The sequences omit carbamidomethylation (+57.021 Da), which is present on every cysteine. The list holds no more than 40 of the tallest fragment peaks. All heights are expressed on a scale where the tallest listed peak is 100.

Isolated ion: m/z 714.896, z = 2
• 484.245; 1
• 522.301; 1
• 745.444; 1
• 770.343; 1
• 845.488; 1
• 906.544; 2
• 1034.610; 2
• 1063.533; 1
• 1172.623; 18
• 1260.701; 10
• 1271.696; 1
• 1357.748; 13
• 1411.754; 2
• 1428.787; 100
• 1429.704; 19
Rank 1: APPEQGK[hydroxyisobutyryl]IFISR
Conf.: 0.35
Alternatives: another sequence or form (0.65)
Labelled peaks: 522.301 = y4; 906.544 = y7; 1034.610 = y8; 1260.701 = y10; 1357.748 = y11; 1428.787 = precursor

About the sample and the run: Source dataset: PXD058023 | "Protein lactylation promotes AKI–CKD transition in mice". Organism(s): Mus musculus. The sample: material: kidney. Digestion protease: trypsin. The mass spectrometer was timsTOF Pro. Peaks come from MaxQuant's processed lists, in which most multiply charged fragments are given as 1+.